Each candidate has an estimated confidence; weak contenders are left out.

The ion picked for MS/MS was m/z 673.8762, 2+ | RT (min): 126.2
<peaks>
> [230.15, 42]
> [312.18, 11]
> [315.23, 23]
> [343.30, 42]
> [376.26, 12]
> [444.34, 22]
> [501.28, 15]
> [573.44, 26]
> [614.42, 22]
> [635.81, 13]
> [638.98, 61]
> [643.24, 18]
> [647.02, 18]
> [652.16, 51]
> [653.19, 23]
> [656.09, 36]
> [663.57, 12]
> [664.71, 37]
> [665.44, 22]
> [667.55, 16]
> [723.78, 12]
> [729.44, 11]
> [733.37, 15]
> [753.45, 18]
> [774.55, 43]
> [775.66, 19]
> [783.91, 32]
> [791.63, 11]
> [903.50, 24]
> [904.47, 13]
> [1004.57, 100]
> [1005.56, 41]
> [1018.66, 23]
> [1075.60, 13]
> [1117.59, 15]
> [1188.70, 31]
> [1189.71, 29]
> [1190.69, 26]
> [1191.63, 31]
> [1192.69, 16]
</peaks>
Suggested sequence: [+229.1629]-ITGLC[+57.0215]PFGPR
Conf.: very high, 99%
Not ruled out: n/a
Modified residues: a TMT 6/10/11-plex tag on the N-terminus and carbamidomethylation on C5 | Molecular formula: C58[13C]4H100N15[15N]O15S | Intensity explained: 47% | Protein match: E3 ubiquitin-protein ligase TRIM56 (TRIM56, Q9BRZ2) | Species: Homo sapiens | Observed mass: 1345.738 Da
Fragment matches: 312.18: y3-17, 315.23: a1, 343.30: b1, 444.34: b2, 501.28: b3, 573.44: y5, 614.42: b4, 664.71: p-18^2, 733.37: y6, 774.55: b5, 775.66: b5 13C, 903.50: y8, 904.47: y8 13C, 1004.57: y9, 1005.56: y9 13C, 1018.66: b7, 1075.60: b8

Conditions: The sample comes from Homo sapiens. The peptides result from digestion with trypsin. Peptides were fragmented with CID and the spectra were recorded on Orbitrap Fusion. Fragment masses are of low resolution, good to about 0.5 m/z.